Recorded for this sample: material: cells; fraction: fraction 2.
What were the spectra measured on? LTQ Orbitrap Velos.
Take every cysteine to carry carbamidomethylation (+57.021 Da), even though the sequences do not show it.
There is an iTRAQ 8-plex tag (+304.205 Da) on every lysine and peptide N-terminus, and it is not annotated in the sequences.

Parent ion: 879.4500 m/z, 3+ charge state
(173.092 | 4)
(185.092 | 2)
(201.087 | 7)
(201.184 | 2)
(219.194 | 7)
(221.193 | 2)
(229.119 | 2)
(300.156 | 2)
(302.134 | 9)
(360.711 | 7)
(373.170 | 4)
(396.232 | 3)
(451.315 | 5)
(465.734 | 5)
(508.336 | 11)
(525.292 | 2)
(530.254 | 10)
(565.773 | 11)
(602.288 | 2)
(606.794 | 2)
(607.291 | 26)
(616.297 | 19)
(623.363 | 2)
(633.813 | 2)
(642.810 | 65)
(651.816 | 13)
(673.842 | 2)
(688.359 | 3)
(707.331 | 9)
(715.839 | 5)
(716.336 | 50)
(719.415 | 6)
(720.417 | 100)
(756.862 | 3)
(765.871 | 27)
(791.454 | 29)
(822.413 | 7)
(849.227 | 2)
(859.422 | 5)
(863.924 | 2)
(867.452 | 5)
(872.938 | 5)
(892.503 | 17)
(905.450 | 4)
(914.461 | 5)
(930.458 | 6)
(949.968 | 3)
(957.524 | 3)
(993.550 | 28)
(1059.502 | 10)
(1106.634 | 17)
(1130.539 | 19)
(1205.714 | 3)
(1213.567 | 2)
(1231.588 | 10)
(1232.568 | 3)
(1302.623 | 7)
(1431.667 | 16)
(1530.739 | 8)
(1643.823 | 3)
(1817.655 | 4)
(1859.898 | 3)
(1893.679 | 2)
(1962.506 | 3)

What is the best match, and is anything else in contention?
GYYGNAEATAEVITTAPDGK (high, 99%)

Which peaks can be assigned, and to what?
- 173.092: internal AT
- 201.087: internal AE
- 229.119: internal EV
- 300.156: internal AEV
- 302.134: internal EAT
- 360.711: y4^2
- 373.170: internal AEAT
- 396.232: y5^2
- 451.315: y1
- 508.336: y2
- 525.292: b2
- 623.363: y3
- 688.359: b3
- 720.417: y4
- 791.454: y5
- 859.422: b5
- 892.503: y6
- 930.458: b6
- 993.550: y7
- 1059.502: b7
- 1106.634: y8
- 1130.539: b8
- 1213.567: b9-H2O
- 1231.588: b9
- 1302.623: b10
- 1431.667: b11
- 1530.739: b12
- 1643.823: b13

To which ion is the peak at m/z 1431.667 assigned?
Peak at m/z 1431.667, assigned b11: the first 11 residues (GYYGNAEATAE), charge 1+.

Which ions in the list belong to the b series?
b2, b3, b5, b6, b7, b8, b9, b10, b11, b12 and b13.

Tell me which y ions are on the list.
y1, y2, y3, y4, y5, y6, y7 and y8.

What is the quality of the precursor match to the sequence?
The deviation from the calculated m/z of 879.4603 is -11.7 ppm.